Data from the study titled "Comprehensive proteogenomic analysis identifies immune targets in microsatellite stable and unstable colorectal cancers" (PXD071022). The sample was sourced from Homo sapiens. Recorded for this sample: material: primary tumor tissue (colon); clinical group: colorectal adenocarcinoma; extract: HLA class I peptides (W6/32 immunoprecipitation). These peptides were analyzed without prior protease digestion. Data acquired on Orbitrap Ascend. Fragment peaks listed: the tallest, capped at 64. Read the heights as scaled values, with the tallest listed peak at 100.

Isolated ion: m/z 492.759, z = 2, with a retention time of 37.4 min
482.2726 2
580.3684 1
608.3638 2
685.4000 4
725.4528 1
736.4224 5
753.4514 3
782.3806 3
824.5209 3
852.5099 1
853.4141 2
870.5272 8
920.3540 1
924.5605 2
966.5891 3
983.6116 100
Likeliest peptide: REPVGQDAL
Conf.: high, 90%
Mods: none
Theoretical neutral mass: 983.5036 Da
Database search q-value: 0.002
From protein: Neurogenic locus notch homolog protein 3 (NOTCH3, Q9UM47)
Position in protein: 1694-1702
Residues whose order the peaks leave open: R1-V4, G5-D7
Fragment matches:
b4	482.2726
b7	782.3806
b8	853.4141